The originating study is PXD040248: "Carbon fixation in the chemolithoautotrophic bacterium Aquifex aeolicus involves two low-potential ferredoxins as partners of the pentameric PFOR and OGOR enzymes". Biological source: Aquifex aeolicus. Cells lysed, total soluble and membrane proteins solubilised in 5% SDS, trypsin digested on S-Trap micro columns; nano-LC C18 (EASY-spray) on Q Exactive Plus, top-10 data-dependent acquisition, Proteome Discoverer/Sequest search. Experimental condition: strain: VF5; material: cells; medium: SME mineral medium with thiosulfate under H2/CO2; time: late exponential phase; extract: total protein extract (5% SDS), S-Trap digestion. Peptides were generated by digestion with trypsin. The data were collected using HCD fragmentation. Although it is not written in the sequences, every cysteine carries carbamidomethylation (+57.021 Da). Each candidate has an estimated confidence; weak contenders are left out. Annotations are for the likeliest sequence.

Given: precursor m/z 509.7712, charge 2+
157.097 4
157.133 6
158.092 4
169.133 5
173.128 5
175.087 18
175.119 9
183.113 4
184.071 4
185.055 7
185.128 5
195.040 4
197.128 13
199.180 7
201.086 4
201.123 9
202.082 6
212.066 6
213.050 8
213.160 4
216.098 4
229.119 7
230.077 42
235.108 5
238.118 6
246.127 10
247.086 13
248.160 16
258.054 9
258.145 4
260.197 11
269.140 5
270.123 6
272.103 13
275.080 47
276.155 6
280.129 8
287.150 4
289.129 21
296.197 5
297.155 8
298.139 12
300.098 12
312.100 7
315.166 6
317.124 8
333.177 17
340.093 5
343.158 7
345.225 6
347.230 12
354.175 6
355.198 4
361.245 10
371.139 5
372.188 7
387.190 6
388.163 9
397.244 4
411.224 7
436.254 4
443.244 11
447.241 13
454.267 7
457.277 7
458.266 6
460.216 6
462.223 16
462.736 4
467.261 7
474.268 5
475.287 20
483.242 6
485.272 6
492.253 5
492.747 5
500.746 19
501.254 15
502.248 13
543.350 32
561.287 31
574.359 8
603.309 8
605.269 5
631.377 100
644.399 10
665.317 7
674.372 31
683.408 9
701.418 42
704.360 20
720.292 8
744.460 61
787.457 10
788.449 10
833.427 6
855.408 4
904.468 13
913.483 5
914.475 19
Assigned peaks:
260.20: y2
361.25: y3
475.29: y4
574.36: y5
631.38: y6
744.46: y7
275.08: b2
388.16: b3
457.28: y4-H2O
458.27: y4-NH3
258.05: b2-NH3
371.14: b3-NH3
855.41: b8-NH3
247.09: a2
501.25: prec-NH3(2+)
297.16: internal VNT-H2O
315.17: internal VNT
372.19: internal GVNT
Peptide candidates:
  NCLGVNTLK - 99%
Mods: only the fixed ones; Formula: C42H75N13O14S; Error: +0.1 ppm; Intensity explained: 30%; Source protein: Lipopolysaccharide assembly protein A domain-containing protein (aq_1558, O67508); Location: 345-353; Protein's organism: Aquifex aeolicus; Precursor neutral mass: 1017.528 Da
Apparently also in the isolation window: DNILVEGEK, charge 2, m/z 508.77; its peaks: b2 230.08, y2 276.16, y3 333.18, b3 343.16, y5 561.29, y6 674.37, y7 787.46